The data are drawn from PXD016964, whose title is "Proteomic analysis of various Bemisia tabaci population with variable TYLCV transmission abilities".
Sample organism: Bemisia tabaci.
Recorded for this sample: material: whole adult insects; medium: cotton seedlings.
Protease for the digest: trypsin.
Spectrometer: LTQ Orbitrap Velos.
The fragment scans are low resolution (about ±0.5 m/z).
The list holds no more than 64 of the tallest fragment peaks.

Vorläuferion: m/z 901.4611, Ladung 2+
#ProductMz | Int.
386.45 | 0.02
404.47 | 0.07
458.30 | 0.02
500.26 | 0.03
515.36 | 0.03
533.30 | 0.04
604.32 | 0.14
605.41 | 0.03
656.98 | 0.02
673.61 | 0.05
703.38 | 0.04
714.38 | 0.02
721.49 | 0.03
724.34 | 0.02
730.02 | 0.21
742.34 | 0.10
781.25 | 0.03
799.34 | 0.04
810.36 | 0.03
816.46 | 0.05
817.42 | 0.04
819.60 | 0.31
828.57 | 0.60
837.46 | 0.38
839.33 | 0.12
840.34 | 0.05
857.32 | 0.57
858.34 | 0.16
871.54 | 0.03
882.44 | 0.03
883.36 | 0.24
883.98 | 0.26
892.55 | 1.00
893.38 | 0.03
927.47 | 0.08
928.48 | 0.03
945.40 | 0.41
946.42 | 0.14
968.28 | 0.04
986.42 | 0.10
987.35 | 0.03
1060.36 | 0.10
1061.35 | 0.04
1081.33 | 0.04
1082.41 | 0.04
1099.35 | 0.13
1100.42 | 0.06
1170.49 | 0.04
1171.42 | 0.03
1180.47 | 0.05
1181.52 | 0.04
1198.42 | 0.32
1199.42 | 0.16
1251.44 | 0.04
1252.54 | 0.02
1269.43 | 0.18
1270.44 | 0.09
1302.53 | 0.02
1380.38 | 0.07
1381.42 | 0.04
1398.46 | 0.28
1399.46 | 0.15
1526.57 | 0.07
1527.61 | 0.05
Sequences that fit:
* EVDRLEDELVAEKEK [secure, 99%]
PTMs: none
Theoretical neutral mass: 1800.9105 Da
Error: -1.6 ppm
Explained intensity: 76%
Backbone bonds with an ion: 11 of 14
From protein: Tropomyosin (BEMITA_LOCUS3840, A0A9P0C8M7)
Residues: 359-373
Protein's organism: Bemisia tabaci
Observed mass: 1800.908 Da
Stretches of unproven order: E1-D3, L5-E6
Annotated peaks:
533.30: y4
604.32: y5
703.38: y6
816.46: y7
945.40: y8
1060.36: y9
1302.53: y11
730.02: y12++
500.26: b4
742.34: b6
857.32: b7
986.42: b8
1099.35: b9
1198.42: b10
1269.43: b11
1398.46: b12
1526.57: b13
828.57: b14++
799.34: y7-NH3
927.47: y8-H2O
724.34: b6-H2O
839.33: b7-H2O
968.28: b8-H2O
1081.33: b9-H2O
1082.41: b9-NH3
1180.47: b10-H2O
1251.44: b11-H2O
1380.38: b12-H2O
714.38: a6
1170.49: a10
892.55: precursor-H2O++
605.41: y5 iso1
858.34: b7 iso1
946.42: y8 iso1
987.35: b8 iso1
1061.35: y9 iso1
1100.42: b9 iso1
1199.42: b10 iso1
1270.44: b11 iso1
1399.46: b12 iso1
1527.61: b13 iso1